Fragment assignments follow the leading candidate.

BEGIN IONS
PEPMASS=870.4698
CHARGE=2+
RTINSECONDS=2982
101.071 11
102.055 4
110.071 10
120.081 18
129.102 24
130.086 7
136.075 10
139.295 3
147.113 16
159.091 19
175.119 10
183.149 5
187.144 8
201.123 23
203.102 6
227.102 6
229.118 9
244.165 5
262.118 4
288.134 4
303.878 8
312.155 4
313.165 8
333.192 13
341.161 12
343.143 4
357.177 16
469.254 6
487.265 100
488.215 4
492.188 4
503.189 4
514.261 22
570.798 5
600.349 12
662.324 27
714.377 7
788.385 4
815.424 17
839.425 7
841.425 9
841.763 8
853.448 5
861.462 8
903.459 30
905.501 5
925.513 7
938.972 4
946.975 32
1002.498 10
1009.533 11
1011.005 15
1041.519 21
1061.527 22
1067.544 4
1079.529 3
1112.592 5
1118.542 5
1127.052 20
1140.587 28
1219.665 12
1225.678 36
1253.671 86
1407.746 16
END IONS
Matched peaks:
- y1, 147.113
- y2, 333.192
- y4, 487.265
- y5, 600.349
- y8, 925.513
- b4, 514.261
- b6, 714.377
- b7, 815.424
- b9, 1041.519
- b10, 1140.587
- b10 2+, 570.798
- b11, 1253.671
- b13, 1407.746
- y1-H2O, 129.102
- y1-NH3, 130.086
- y4-H2O, 469.254
- y9-NH3, 1009.533
- a10, 1112.592
- a11, 1225.678
- parent-H2O 2+, 861.462
- internal-SI, 201.123
- internal-PE, 227.102
- internal-LD, 229.118
- internal-PGW, 341.161
- immonium E, 102.055
- immonium W, 159.091
Top hit: RELDSITPEVLPGWK
Probability: 99%
Competing matches: -
PTMs: none | Molecular formula: C79H126N20O24 | Monoisotopic mass: 1738.9254 Da | Precursor mass error: -0.2 ppm | Backbone bonds with an ion: 8 of 14 | Organism: Homo sapiens

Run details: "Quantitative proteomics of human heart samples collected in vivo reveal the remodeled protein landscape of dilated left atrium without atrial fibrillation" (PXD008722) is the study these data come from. Organism: Homo sapiens. Recorded for this sample: material: right atrium biopsy; clinical group: mitral valve regurgitation; fraction: 9. Proteins were cut into peptides with trypsin. Acquisition details: instrument Q Exactive, fragmentation HCD.